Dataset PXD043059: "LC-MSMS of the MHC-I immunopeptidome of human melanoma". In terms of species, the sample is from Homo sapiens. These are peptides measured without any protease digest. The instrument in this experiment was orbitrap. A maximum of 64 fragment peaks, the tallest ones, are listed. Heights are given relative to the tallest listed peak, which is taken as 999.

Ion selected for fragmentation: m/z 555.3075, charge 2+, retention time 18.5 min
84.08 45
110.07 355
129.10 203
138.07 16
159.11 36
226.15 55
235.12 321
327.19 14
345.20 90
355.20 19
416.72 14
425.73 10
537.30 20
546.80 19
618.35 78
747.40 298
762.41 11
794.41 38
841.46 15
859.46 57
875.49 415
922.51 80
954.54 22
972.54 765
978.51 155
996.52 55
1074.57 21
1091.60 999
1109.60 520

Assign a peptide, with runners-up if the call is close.
1. HPKETTRQL [very high, 99%]

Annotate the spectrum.
immonium K-NH3 at 84.08 | immonium H at 110.07 | int. PK at 226.15 | b2 at 235.12 | b3-H2O at 345.20 | int. PKE at 355.20 | b7-H2O++ at 416.72 | b7++ at 425.73 | y5 at 618.35 | y6 at 747.40 | y7 at 875.49 | y8-H2O at 954.54 | y8 at 972.54 | b8 at 978.51 | precursor at 1109.60

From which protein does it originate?
Zinc finger MYND domain-containing protein 11 (ZMYND11, Q15326), residues 48 to 56.

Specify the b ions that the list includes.
b2, b7 and b8.